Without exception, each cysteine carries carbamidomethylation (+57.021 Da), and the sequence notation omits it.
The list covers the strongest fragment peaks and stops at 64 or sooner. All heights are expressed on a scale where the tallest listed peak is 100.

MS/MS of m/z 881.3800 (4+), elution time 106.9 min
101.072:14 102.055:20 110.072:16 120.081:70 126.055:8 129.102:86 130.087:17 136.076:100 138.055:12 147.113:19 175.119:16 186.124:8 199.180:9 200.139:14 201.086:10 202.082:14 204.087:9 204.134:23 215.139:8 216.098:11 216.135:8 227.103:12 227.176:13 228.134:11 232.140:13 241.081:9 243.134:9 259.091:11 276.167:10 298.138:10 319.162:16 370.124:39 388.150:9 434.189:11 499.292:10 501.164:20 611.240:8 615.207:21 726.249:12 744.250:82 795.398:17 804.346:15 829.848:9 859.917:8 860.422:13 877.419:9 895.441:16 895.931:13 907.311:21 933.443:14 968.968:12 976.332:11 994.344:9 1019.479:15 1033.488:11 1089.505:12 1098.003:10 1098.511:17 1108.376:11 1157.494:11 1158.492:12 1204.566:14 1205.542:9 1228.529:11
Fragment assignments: 147.11 (y1) | 204.13 (y2) | 319.16 (y3) | 434.19 (y4) | 804.35 (y7) | 1019.48 (y9) | 1204.57 (y11) | 795.40 (y15^2+) | 859.92 (y16^2+) | 895.44 (y17^2+) | 968.97 (y18^2+) | 1033.49 (y19^2+) | 1098.00 (y20^2+) | 129.10 (y1-18) | 130.09 (y1-17) | 186.12 (y2-18) | 1089.51 (y20-17^2+) | 101.07 (imm(Q)) | 102.06 (imm(E)) | 120.08 (imm(F)) | 136.08 (imm(Y)) | 860.42 (y16^2+ isotope) | 1098.51 (y20^2+ isotope)
Proposed sequence: TMEDMNEYSNIEEFAEGSKINASKNQQDDGK - 90%
Mods: none
Backbone bonds with an ion: 13 of 30
Protein match: Heterogeneous nuclear ribonucleoprotein D-like (HNRNPDL, O14979)
Taxon: Homo sapiens
Precursor neutral mass: 3521.491 Da
Order not shown by the fragments: T1-I11, G17-I20, N21-A22, S23-K24, N25-Q27

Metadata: The biological source of the sample is Homo sapiens. The sample: material: peripheral blood mononuclear cells; treatment: untreated control; extract: nuclear proteins; method: Q Exactive LC-MS/MS. The fragmentation method was HCD.